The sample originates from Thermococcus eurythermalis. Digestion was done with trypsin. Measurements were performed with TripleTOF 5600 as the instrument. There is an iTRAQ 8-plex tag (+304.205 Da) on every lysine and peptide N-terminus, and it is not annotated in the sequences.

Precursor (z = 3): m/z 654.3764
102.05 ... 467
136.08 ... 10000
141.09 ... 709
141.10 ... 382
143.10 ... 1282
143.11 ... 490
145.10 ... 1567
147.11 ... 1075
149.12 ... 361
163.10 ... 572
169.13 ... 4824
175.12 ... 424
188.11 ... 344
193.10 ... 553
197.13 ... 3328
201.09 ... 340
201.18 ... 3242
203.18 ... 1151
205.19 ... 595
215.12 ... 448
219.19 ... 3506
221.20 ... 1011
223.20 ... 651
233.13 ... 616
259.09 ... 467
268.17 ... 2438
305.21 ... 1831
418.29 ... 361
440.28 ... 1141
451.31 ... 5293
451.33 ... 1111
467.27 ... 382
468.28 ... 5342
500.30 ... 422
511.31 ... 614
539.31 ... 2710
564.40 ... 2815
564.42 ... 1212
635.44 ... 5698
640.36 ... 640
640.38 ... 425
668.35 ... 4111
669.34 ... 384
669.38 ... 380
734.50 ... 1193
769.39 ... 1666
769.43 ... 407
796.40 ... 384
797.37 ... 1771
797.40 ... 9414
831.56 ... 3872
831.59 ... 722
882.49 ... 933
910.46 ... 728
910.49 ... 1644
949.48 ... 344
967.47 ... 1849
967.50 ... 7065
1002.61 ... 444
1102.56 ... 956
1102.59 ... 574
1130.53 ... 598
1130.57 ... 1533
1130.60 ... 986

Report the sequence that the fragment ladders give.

Precursor m/z 654.3764 at 3+ works out to 1960.107 Da neutral mass.

y ladder, read from the C-terminal end, beginning with water plus a proton (19.018):
y1 451.31: +432.29 = K(+304.21)
y2 564.40: +113.09 = L/I
y3 635.44: +71.04 = A
y4 734.50: +99.06 = V
y5 831.56: +97.06 = P
From the last y ion up to MH+: 1129.55 = a stretch that the mass alone does not identify

From the N-terminus, the b series, with one proton (1.007) as its origin:
b1 468.28: +467.27 = Y with the terminal +304.21
b2 539.31: +71.03 = A
b3 668.35: +129.04 = E
b4 797.40: +129.05 = E
b5 910.49: +113.09 = L/I
b6 967.50: +57.01 = G
b7 1130.57: +163.07 = Y

The assignment is YAEEIGYPVALK, and calculation gives its mass as 1960.113 Da. The mass differences alone cannot distinguish L from I.

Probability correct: 0.99
Ion assignments: 102.05: imm E | 136.08: imm Y | 169.13: int PV-CO | 197.13: int PV | 259.09: int EE | 268.17: int PVA | 305.21: intact tag | 440.28: a1 | 451.31: y1 | 468.28: b1 | 511.31: a2 | 539.31: b2 | 564.40: y2 | 635.44: y3 | 640.36: a3 | 668.35: b3 | 734.50: y4 | 797.40: b4 | 831.56: y5 | 882.49: a5 | 910.49: b5 | 949.48: b6-H2O | 967.50: b6 | 1130.57: b7